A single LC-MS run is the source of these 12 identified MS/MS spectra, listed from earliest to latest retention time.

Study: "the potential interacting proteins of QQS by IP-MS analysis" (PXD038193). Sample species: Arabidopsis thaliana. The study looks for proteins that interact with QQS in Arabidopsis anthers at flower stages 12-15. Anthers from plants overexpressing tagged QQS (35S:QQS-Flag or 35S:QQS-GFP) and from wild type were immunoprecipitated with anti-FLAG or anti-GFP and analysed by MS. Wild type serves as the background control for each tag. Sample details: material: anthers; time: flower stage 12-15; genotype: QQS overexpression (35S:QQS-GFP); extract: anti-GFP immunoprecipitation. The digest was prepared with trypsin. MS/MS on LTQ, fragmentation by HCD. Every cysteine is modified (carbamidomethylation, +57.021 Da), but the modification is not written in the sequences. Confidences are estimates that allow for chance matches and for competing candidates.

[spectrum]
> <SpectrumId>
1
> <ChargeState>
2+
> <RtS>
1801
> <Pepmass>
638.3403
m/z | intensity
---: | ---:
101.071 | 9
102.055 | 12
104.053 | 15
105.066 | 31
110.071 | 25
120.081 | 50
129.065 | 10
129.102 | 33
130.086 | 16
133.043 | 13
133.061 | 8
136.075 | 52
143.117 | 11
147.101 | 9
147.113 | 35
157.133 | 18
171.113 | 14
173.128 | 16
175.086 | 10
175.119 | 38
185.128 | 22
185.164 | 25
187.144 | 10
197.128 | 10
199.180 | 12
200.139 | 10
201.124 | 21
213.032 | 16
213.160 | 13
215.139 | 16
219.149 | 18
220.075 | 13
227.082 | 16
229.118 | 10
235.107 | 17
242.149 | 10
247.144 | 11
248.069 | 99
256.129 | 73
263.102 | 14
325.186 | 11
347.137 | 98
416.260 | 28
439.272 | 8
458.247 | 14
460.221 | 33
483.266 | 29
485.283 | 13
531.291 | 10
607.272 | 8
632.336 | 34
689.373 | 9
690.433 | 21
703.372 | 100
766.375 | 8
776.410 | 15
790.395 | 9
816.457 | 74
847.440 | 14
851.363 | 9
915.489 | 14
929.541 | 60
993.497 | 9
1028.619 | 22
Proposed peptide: SCVLIATDVAAR [near certain]
Explained intensity: 47% | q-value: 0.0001
Fragment ions: 133.043 imm C(cam), 143.117 int VA-CO, 157.133 int IA-CO, 171.113 int VA, 175.119 y1, 185.128 int IA, 185.164 int VL-CO, 213.160 int VL, 220.075 a2, 242.149 int VAA, 248.069 b2, 347.137 b3, 416.260 y4, 460.221 b4, 531.291 y5, 632.336 y6, 703.372 y7, 816.457 y8, 929.541 y9

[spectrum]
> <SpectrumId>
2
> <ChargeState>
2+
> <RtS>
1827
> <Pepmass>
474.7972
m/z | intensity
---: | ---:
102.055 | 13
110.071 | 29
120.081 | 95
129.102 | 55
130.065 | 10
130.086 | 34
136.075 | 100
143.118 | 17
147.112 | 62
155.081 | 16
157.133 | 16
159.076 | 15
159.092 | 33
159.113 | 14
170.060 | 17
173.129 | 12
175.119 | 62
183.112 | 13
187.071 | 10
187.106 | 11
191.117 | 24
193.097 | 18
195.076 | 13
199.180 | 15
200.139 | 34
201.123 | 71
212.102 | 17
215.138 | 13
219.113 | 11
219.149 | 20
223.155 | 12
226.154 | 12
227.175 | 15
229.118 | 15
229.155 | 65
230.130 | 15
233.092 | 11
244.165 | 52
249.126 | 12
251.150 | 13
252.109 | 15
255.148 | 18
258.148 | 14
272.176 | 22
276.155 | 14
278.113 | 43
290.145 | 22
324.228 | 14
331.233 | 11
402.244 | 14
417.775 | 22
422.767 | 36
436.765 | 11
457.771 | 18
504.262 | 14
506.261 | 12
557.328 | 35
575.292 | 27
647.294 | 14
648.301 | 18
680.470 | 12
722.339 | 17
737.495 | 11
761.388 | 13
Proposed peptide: NPGPILLPK [very likely]
Explained intensity: 19% | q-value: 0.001
Fragment ions: 129.102 y1-H2O, 130.086 y1-NH3, 147.112 y1, 195.076 b2-NH3, 212.102 b2, 226.154 y2-H2O, 244.165 y2, 417.775 y8++, 680.470 y6, 737.495 y7

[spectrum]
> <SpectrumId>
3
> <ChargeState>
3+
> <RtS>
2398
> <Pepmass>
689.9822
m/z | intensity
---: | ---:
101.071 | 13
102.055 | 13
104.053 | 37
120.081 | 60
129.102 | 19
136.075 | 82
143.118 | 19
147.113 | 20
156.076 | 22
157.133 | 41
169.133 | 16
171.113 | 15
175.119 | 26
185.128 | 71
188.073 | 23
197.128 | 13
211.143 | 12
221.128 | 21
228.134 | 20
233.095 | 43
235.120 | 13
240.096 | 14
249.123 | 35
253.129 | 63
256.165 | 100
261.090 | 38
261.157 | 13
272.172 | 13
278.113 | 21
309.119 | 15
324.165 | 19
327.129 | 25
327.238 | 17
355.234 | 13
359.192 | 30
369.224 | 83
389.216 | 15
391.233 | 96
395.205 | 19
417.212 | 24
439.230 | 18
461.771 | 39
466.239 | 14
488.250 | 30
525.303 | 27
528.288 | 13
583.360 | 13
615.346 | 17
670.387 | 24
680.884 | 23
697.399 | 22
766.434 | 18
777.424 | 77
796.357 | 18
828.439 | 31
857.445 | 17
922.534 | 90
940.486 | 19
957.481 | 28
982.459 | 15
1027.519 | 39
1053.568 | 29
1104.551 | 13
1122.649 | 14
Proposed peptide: METFLFTSESVNEGHPDK [very likely]
Explained intensity: 15% | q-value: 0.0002
Fragment ions: 102.055 imm E, 104.053 imm M, 120.081 imm F, 129.102 y1-H2O, 147.113 y1, 233.095 a2, 261.090 b2, 359.192 y3, 796.357 y7, 982.459 y9

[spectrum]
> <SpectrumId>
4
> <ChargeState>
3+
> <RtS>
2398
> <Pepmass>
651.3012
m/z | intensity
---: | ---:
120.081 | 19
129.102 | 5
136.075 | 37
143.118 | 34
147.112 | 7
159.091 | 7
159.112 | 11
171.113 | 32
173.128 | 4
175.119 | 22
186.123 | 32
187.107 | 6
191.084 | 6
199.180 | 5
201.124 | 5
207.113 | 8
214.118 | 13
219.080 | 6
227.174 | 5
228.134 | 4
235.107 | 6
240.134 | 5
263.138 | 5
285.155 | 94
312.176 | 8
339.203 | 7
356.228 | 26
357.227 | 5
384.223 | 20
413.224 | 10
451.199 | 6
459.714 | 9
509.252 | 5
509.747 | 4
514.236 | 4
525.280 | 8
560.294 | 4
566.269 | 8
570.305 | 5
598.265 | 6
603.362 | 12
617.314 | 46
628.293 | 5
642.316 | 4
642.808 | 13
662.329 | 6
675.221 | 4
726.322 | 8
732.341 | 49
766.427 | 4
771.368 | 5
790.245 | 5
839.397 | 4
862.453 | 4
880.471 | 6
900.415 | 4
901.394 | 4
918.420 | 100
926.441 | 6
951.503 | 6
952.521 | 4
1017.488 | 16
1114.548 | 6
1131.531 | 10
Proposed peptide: M(ox)ASTFIGNSTSIQEM(ox)FR [very likely]
Explained intensity: 9% | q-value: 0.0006
Fragment ions: 120.081 imm F, 175.119 y1, 191.084 a2, 219.080 b2, 598.265 y4, 662.329 y5-CH4SO, 726.322 y5, 926.441 y7
Probably mixed in: GLNVWDGFTHR, 2+, precursor 651.32. Ions: 171.113 b2, 285.155 b3, 312.176 y2, 384.223 b4, 413.224 y3, 560.294 y4, 570.305 b5, 617.314 y5, 732.341 y6, 918.420 y7, 1017.488 y8, 1131.531 y9

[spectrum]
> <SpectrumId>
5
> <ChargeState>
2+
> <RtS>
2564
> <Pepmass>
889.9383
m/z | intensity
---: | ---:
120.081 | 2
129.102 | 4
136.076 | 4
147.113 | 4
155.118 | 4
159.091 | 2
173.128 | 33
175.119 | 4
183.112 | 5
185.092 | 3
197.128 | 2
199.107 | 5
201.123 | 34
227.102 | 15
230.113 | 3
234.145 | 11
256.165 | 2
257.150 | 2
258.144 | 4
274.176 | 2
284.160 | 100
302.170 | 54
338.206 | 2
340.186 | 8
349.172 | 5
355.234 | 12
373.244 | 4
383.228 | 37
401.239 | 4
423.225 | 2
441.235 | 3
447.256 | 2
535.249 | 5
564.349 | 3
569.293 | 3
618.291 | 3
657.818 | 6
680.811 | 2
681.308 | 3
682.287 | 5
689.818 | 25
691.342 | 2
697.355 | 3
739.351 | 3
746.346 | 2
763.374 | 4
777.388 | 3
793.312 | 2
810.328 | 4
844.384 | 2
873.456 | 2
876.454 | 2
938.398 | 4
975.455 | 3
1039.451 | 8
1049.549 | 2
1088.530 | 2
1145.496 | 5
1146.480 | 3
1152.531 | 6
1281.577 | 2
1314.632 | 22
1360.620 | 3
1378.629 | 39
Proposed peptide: SLTVPELTQQM(ox)WDSK [near certain]
Explained intensity: 86% | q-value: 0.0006
Fragment ions: 129.102 y1-H2O, 147.113 y1, 159.091 imm W, 173.128 a2, 183.112 b2-H2O, 197.128 int VP, 199.107 int PE-CO, 201.123 b2, 227.102 int PE, 230.113 int TQ, 234.145 y2, 274.176 a3, 284.160 b3-H2O, 302.170 b3, 340.186 int PEL, 349.172 y3, 373.244 a4, 383.228 b4-H2O, 401.239 b4, 441.235 int PELT, 535.249 y4, 569.293 int PELTQ, 618.291 y5-CH4SO, 657.818 y11-CH4SO++, 680.811 y11-H2O++, 681.308 y11-NH3++, 682.287 y5, 689.818 y11++, 697.355 int PELTQQ, 739.351 y12++, 746.346 y6-CH4SO, 793.312 y6-NH3, 938.398 y7, 975.455 y8-CH4SO, 1039.451 y8, 1088.530 y9-CH4SO, 1152.531 y9, 1281.577 y10, 1314.632 y11-CH4SO, 1360.620 y11-H2O, 1378.629 y11

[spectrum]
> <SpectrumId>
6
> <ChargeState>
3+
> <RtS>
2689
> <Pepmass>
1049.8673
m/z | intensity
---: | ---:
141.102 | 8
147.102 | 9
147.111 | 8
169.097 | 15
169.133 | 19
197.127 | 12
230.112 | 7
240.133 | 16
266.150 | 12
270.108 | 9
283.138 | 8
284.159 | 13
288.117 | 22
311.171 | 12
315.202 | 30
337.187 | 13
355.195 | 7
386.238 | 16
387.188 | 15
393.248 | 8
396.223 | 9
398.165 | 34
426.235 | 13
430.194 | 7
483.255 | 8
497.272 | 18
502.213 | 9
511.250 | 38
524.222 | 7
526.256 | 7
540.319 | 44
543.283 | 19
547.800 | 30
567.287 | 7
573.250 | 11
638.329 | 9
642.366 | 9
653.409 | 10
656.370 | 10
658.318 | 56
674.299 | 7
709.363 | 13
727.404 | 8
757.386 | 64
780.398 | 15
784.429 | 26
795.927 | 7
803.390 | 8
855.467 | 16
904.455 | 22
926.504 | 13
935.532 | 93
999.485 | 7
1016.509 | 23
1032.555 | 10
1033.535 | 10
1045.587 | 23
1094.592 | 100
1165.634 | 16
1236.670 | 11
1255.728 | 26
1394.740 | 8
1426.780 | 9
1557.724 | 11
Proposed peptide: NVTDLIM(ox)NVGAGGGGGGAPVSAAAPAAAGGAAAAAPAK [very likely]
Explained intensity: 42% | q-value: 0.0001
Fragment ions: 147.111 y1, 230.112 int SAA, 240.133 int AAP, 266.150 int PVS-H2O, 283.138 int GGAP, 284.159 int PVS, 311.171 int AAAP, 315.202 y3, 355.195 int APVS, 386.238 y4, 426.235 int PVSAA, 430.194 b4, 497.272 int PVSAAA, 526.256 b5-NH3, 543.283 b5, 547.800 y14++, 656.370 b6, 727.404 y9, 784.429 y10, 795.927 y20++, 803.390 b7, 855.467 y11, 926.504 y12, 999.485 b9-NH3, 1016.509 b9, 1094.592 y14, 1165.634 y15, 1236.670 y16, 1394.740 y18, 1557.724 b18

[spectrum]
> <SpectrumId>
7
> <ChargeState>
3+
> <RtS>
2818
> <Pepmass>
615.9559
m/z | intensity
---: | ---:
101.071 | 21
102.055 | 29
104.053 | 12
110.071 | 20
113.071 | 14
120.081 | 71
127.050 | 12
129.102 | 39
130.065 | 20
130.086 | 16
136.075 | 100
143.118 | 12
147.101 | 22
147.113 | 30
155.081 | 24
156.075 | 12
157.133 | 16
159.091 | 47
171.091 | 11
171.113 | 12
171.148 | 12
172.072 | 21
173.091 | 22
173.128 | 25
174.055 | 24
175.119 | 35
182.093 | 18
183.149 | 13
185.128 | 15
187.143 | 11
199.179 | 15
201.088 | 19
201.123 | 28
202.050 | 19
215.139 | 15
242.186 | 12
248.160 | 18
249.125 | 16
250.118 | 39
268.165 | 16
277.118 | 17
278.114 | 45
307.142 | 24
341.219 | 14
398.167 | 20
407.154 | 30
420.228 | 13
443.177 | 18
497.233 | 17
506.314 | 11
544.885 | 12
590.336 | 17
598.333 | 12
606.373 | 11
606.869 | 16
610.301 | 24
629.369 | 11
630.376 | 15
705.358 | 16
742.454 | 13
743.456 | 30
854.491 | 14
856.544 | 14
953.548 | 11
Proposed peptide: GNADYILSGSYDGLICK [very likely]
Explained intensity: 20% | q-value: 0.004
Fragment ions: 129.102 y1-H2O, 130.086 y1-NH3, 136.075 imm Y, 147.113 y1, 172.072 b2, 307.142 y2, 420.228 y3, 590.336 y5, 705.358 y6

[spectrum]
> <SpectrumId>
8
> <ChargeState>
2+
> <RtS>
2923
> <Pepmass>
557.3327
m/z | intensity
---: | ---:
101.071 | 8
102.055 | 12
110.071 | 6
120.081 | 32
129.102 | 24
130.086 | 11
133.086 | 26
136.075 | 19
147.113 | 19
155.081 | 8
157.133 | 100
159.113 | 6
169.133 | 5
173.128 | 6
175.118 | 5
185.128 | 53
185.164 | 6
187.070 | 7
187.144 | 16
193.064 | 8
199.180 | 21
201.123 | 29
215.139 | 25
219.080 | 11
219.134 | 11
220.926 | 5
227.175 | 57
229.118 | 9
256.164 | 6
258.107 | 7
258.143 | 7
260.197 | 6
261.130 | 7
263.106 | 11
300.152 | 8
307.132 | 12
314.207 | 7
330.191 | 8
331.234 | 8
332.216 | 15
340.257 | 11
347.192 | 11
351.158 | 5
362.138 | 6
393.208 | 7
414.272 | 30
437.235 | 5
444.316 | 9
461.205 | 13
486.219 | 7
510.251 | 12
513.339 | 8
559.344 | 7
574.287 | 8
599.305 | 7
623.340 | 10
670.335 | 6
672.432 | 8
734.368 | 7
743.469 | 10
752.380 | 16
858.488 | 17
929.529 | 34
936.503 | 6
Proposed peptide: ALADALDIALK [very likely]
Explained intensity: 38% | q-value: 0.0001
Fragment ions: 129.102 y1-H2O, 130.086 y1-NH3, 147.113 y1, 157.133 a2, 185.128 b2, 256.164 b3, 258.107 int ADA, 260.197 y2, 300.152 int LAD, 314.207 y3-NH3, 331.234 y3, 444.316 y4, 559.344 y5, 670.335 b7, 672.432 y6, 743.469 y7, 858.488 y8, 929.529 y9
Probably mixed in: FKFPVDSVELYAEK, 3+, precursor 557.96. Ions: 347.192 y3, 510.251 y4, 623.340 y5, 752.380 y6

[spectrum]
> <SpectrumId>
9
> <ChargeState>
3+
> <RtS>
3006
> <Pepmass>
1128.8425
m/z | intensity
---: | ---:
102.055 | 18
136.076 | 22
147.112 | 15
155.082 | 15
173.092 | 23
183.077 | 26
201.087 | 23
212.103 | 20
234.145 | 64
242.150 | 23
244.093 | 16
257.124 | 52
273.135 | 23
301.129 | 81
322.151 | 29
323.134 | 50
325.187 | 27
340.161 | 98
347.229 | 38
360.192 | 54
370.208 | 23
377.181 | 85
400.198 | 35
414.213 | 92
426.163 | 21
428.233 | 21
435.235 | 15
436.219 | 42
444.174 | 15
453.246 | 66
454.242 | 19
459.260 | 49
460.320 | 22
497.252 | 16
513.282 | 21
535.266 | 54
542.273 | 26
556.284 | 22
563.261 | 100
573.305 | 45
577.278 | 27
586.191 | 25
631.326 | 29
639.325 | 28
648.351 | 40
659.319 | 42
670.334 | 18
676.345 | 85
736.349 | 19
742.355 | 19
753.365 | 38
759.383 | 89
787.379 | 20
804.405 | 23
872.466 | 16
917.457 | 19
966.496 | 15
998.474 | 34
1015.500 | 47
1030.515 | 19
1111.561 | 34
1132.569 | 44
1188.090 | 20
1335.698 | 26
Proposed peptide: EAENCDCLQGFQVCHSLGGGTGSGMGTLLISK as its M+1 isotope [very likely]
Explained intensity: 19%
Fragment ions: 102.055 a1, 147.112 y1, 173.092 a2, 183.077 b2-H2O, 201.087 b2, 234.145 y2, 347.229 y3, 426.163 b4-H2O, 444.174 b4, 460.320 y4, 586.191 b5-H2O, 631.326 y14-NH3++, 966.496 y20++, 1030.515 y21++, 1132.569 y23++, 1188.090 y24-NH3++, 1335.698 y15

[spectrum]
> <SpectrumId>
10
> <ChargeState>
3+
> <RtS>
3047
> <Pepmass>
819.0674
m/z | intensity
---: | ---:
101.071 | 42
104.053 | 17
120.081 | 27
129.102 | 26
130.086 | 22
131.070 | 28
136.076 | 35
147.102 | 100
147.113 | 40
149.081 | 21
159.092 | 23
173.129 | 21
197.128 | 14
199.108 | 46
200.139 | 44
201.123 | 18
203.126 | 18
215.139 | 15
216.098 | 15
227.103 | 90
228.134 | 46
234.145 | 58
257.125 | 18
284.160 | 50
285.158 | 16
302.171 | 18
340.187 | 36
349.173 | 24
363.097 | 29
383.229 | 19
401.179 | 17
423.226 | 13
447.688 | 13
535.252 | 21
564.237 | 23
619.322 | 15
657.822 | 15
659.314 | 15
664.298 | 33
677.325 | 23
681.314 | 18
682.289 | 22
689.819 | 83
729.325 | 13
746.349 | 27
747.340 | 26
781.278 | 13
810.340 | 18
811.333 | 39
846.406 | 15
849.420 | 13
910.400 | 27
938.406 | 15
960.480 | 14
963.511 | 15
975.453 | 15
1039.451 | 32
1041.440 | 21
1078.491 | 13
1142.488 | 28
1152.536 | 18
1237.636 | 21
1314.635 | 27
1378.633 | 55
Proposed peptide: GSQQYISLTVPELTQQM(ox)WDSK [near certain]
Explained intensity: 50% | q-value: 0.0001
Fragment ions: 101.071 imm Q, 104.053 imm M, 129.102 y1-H2O, 130.086 y1-NH3, 136.076 imm Y, 147.113 y1, 159.092 imm W, 234.145 y2, 284.160 int SLT-H2O, 302.171 int SLT, 340.187 int PEL, 349.173 y3, 401.179 b4, 535.252 y4, 564.237 b5, 657.822 y11-CH4SO++, 659.314 b6-H2O, 677.325 b6, 681.314 y11-NH3++, 682.289 y5, 689.819 y11++, 746.349 b7-H2O, 747.340 b7-NH3, 810.340 y6, 938.406 y7, 960.480 b9-H2O, 975.453 y8-CH4SO, 1039.451 y8, 1152.536 y9, 1314.635 y11-CH4SO, 1378.633 y11
Probably mixed in: CSDFSTTIDSSLTMVM(ox)GDDMVK, 3+, precursor 819.35. Ions: 363.097 b3, 664.298 y6, 811.333 y7, 910.400 y8, 1041.440 y9, 1142.488 y10

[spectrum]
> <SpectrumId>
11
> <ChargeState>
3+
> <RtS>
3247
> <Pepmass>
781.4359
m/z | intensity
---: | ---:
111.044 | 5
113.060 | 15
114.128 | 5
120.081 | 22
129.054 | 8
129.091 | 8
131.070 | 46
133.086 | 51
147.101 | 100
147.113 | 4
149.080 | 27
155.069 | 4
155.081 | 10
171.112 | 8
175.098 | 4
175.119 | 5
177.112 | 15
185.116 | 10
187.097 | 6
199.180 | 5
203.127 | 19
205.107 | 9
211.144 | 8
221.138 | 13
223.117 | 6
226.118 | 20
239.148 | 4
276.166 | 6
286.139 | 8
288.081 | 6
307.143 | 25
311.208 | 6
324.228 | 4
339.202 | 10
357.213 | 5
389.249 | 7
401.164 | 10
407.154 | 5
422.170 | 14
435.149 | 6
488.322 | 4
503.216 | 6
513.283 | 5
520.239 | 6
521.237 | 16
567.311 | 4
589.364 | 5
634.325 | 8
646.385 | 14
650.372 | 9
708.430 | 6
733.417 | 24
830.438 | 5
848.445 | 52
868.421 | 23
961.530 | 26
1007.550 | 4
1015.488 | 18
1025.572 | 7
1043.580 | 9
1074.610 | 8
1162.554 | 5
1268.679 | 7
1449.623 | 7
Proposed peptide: LPIPSTVFSTPGALIDSGTVITR [near certain]
Explained intensity: 32% | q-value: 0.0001
Fragment ions: 120.081 imm F, 175.119 y1, 211.144 b2, 226.118 int PGA, 276.166 y2, 324.228 b3, 339.202 int PGAL, 389.249 y3, 488.322 y4, 567.311 int PGALID, 589.364 y5, 646.385 y6, 650.372 y13++, 708.430 b7, 733.417 y7, 830.438 y8-H2O, 848.445 y8, 961.530 y9, 1025.572 b10-H2O, 1043.580 b10, 1074.610 y10, 1268.679 b13
Probably mixed in: IGDDFFSFIVDCK, 2+, precursor 781.86. Ions: 147.113 y1, 171.112 b2, 286.139 b3, 307.143 y2, 401.164 b4, 422.170 y3, 521.237 y4, 634.325 y5, 868.421 y7, 1015.488 y8, 1162.554 y9, 1449.623 y12

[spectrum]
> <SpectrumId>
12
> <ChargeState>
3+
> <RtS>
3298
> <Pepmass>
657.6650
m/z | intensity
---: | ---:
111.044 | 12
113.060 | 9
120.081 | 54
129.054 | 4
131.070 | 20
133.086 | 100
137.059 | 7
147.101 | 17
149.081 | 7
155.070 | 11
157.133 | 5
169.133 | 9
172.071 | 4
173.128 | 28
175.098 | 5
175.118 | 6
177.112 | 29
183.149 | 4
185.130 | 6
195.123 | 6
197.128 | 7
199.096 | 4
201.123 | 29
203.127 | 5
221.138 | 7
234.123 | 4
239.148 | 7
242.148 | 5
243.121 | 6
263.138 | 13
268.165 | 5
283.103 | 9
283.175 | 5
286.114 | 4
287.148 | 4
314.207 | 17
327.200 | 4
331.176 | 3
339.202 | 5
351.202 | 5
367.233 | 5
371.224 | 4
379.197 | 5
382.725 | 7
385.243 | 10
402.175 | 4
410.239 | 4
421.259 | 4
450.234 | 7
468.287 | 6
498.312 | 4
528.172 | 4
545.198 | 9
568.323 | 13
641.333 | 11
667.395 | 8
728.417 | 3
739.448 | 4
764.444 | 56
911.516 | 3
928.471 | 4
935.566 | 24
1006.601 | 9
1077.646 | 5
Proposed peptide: EGNFDLVGNNFPVFFVR [very likely]
Explained intensity: 25% | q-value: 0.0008
Fragment ions: 120.081 imm F, 175.118 y1, 283.103 b3-H2O, 286.114 int GNN, 382.725 y6++, 421.259 y3, 545.198 b5-H2O, 568.323 y4, 667.395 y5, 764.444 y6, 911.516 y7
Probably mixed in: SLLALQGPLAAPVLQHLTK, 3+, precursor 657.40. Ions: 201.123 b2, 314.207 b3, 385.243 b4, 739.448 y6, 935.566 y8, 1006.601 y9, 1077.646 y10